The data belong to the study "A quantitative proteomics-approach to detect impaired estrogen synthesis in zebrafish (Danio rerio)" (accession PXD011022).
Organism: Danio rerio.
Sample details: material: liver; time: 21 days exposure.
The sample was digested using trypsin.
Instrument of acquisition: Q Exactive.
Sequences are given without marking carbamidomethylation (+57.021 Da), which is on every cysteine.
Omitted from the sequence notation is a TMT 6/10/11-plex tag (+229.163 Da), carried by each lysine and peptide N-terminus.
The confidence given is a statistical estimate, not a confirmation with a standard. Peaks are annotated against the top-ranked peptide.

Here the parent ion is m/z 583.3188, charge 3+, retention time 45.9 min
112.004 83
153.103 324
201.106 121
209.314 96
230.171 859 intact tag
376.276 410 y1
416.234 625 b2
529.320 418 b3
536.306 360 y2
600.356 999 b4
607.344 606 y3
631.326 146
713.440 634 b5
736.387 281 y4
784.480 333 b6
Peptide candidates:
1. ADIALAPMEACK (secure)
Modified residues: only the fixed ones
Formula: C70[13C]8H132N16[15N]2O22S2
Precursor mass error: -3.9 ppm
Share of listed intensity explained: 88%
Cleavages seen: 9 of 11
Observed mass: 1746.935 Da
Cleavage: one end was not made by the enzyme